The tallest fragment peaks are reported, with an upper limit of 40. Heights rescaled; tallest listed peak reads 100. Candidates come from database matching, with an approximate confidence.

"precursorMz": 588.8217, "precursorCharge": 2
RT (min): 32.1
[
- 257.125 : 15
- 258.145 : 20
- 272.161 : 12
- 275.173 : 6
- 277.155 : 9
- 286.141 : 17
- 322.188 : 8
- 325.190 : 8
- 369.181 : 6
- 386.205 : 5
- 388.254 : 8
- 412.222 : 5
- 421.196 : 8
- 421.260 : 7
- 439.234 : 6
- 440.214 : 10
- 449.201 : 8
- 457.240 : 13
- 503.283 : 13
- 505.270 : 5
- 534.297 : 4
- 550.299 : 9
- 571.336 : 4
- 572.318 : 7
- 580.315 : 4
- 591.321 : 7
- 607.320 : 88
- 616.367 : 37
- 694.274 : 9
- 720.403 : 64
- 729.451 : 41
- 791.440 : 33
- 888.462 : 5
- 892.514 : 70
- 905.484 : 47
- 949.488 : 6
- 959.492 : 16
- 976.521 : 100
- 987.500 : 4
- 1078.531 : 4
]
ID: SIANALGEVFR, probability 0.99
Modified residues: none
Calculated monoisotopic mass: 1175.6299 Da
Error: -0.9 ppm
Explained intensity: 62%
Bond coverage: 8 of 10
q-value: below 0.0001
Source protein: Vegetative protein (MXAN_7355, Q1CVW0)
Species: Myxococcus xanthus
Neutral mass: 1175.629 Da
Fragment assignments: int. ANA at 257.125; b3 at 272.161; int. GEV at 286.141; y2 at 322.188; b4-NH3 at 369.181; b4 at 386.205; y3 at 421.260; b5-H2O at 439.234; b5-NH3 at 440.214; b5 at 457.240; y4 at 550.299; parent-NH3^2+ at 580.315; y5 at 607.320; y6 at 720.403; y7 at 791.440; y8-NH3 at 888.462; y8 at 905.484; y9-NH3 at 959.492; y9 at 976.521

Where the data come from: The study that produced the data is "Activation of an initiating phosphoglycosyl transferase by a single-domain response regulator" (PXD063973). This sample is of Myxococcus xanthus DK 1622 origin. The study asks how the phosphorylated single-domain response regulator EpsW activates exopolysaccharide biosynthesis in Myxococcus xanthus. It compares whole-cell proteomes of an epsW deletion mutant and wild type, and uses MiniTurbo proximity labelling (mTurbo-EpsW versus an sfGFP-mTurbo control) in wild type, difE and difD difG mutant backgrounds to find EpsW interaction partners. The sample: strain: DK1622 background; material: cells. Protease: trypsin. MS2 spectra: HCD, acquired on Orbitrap Exploris 480.